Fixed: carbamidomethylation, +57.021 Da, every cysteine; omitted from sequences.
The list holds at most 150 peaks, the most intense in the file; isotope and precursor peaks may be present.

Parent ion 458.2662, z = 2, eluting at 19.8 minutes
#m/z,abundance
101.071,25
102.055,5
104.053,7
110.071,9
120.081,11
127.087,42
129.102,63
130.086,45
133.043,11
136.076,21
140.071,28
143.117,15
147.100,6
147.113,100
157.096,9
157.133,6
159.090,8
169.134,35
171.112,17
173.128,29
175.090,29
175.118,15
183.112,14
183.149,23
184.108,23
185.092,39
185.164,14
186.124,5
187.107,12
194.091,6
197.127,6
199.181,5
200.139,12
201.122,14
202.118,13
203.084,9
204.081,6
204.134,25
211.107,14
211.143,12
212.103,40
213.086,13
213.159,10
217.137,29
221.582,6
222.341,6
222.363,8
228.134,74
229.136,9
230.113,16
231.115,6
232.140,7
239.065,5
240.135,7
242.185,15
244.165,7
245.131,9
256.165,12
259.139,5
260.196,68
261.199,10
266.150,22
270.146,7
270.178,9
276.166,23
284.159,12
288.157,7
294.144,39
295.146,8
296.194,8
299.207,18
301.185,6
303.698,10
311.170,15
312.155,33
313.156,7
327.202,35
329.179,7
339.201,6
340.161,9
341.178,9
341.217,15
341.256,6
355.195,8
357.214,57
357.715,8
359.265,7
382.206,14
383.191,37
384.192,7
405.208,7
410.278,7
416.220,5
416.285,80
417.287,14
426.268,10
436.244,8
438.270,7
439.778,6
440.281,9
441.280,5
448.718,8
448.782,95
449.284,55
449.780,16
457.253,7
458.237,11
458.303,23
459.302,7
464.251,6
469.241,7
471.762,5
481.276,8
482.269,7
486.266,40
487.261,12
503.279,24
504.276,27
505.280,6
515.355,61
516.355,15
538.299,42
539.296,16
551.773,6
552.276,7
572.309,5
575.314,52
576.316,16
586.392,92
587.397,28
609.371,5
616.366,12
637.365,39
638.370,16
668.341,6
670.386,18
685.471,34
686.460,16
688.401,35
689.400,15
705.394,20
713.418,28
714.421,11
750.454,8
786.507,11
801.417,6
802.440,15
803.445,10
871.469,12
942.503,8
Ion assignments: y1 (175.118); y2 (276.166); y3 (405.208); y4 (504.276); y5 (575.314); y5(2+) (288.157); y6 (688.401); y7 (802.440); b2 (228.134); b3 (341.217); y2-NH3 (259.139); y4-H2O (486.266); y6-H2O (670.386); b2-NH3 (211.107); a2 (200.139); Imm-E (102.055); b2 M+1 (229.136); y4 M+1 (505.280); y5 M+1 (576.316); y6 M+1 (689.400); y7 M+1 (803.445)
Call: INIAVETR
Match probability: 0.99
Modifications: none | Molecular formula: C39H70N12O13 | Theoretical neutral mass: 914.5185 Da | Precursor error: -0.7 ppm | Explained intensity: 15% | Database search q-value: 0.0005 | Measured neutral mass: 914.518 Da | Order not fixed by the main ion series: none

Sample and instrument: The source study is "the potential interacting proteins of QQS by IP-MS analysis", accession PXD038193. Organism: Arabidopsis thaliana. Sample conditions: material: anthers; time: flower stage 12-15; genotype: QQS overexpression (35S:QQS-Flag); extract: anti-FLAG immunoprecipitation. Proteins were subjected to digestion with trypsin. Precursors were fragmented using HCD; instrument: LTQ.